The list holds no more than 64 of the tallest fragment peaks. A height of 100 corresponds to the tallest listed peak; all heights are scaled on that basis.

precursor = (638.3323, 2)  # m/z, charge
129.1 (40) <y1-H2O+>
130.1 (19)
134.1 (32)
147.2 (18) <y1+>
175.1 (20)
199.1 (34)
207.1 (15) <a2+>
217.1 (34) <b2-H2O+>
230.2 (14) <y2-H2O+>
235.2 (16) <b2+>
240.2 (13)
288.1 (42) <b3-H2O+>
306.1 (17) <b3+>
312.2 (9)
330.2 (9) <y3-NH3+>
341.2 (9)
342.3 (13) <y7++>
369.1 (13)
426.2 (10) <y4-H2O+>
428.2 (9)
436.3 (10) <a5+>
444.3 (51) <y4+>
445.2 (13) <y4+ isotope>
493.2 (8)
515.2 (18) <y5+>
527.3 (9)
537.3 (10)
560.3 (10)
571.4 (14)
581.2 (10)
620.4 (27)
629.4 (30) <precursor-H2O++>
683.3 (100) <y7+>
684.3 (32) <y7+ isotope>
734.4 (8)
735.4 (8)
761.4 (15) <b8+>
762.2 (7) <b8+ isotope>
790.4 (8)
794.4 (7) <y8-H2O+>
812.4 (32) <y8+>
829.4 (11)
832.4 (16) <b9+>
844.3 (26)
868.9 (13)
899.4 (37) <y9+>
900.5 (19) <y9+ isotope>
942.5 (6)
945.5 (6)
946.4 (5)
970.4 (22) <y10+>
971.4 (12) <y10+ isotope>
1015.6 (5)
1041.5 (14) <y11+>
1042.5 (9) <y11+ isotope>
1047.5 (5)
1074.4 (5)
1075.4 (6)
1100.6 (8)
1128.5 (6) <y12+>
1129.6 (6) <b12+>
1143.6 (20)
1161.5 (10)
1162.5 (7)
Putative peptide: FSAASQ[+0.9840]PAAPVTK (99%)
Modifications: deamidation on Q6 | Monoisotopic mass: 1274.6507 Da | Precursor error: -0.5 ppm | Bonds covered: 9 of 12 | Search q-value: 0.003 | Measured neutral mass: 1274.650 Da | Order not shown by the fragments: P7-A8, P10-T12

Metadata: Digestion was done with trypsin. Instrument: Orbitrap Fusion, HCD. Fragment m/z values are accurate only to about 0.5.